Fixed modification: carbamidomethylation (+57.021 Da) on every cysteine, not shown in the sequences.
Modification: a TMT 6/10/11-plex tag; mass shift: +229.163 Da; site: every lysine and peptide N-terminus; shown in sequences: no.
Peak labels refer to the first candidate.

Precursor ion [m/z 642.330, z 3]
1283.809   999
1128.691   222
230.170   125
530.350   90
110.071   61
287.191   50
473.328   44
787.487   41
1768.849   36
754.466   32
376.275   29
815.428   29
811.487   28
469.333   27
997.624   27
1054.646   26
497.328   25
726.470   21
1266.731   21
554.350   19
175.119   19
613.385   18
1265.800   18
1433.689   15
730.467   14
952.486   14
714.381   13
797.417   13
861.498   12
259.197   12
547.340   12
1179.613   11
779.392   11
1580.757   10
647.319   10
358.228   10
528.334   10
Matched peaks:
y1 +R	175.119
b4	647.319
b10	1433.689
b11 +F	1580.757
cleaved tag	230.170
Rank 1: SSENMIREEQFLGR
ID confidence: 0.90
Close rivals: none found
Formula: C78[13C]4H134N23[15N]O27S
Calculated mass: 1923.9676 Da
Intensity explained: 8%
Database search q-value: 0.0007
Protein: Phospholipase D1 (PLD1, Q13393)
Protein's organism: Homo sapiens
Precursor neutral mass: 1923.968 Da
Order taken from the database: S1-N4, M5-Q10, L12-G13

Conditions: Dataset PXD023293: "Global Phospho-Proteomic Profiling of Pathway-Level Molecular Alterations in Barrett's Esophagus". Sample from Homo sapiens. Experimental condition: material: esophageal biopsy; multiplexed: Barrett's esophagus, paired adjacent normal and non-Barrett's control biopsies. The proteins were cleaved with trypsin. Data acquired on Q Exactive HF-X. The peak lists were processed by MaxQuant, which moves fragments of known charge to their 1+ m/z.